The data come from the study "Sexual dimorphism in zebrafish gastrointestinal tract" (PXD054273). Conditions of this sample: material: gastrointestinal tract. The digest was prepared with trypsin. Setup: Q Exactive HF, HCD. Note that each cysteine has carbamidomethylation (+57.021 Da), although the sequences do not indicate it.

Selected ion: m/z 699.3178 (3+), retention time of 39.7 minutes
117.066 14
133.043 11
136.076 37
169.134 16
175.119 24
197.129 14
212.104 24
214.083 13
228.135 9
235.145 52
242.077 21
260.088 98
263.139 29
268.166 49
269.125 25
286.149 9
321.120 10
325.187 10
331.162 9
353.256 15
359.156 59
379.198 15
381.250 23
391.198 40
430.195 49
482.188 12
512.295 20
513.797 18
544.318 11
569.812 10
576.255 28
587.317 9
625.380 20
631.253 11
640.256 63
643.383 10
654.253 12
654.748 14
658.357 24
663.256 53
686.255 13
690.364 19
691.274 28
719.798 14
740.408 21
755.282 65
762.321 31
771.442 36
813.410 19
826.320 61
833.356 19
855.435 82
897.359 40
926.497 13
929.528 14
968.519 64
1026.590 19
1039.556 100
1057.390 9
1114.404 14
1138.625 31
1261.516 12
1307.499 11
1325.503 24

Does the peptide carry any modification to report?
Modified: yes (oxidation on M17).

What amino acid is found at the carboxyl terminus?
It is arginine (R).

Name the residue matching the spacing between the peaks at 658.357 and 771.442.
Gap of 113.085 observed, consistent with residue mass 113.084 for leucine or isoleucine (L/I).

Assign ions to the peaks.
175.119 = y1; 482.188 = y3; 640.256 = y5; 755.282 = y6; 826.320 = y7; 897.359 = y8; 1057.390 = y9; 1114.404 = y10; 1325.503 = y12; 663.256 = y12^2; 719.798 = y13^2; 263.139 = b2; 391.198 = b3; 587.317 = b5; 658.357 = b6; 771.442 = b7; 1039.556 = b10; 576.255 = y5-64; 762.321 = y7-64; 833.356 = y8-64; 1307.499 = y12-18; 631.253 = y12-64^2; 654.253 = y12-18^2; 654.748 = y12-17^2; 235.145 = a2; 169.134 = int(PV-28); 197.129 = int(PV); 212.104 = int(PN); 228.135 = int(VQ); 268.166 = int(PVA); 269.125 = int(PNG); 325.187 = int(VQP); 381.250 = int(PVAL); 133.043 = imm C(cam); 136.076 = imm Y

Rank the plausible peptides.
YVQPVALPNGCAADGTM[Oxidation]CR
Certainty: 0.99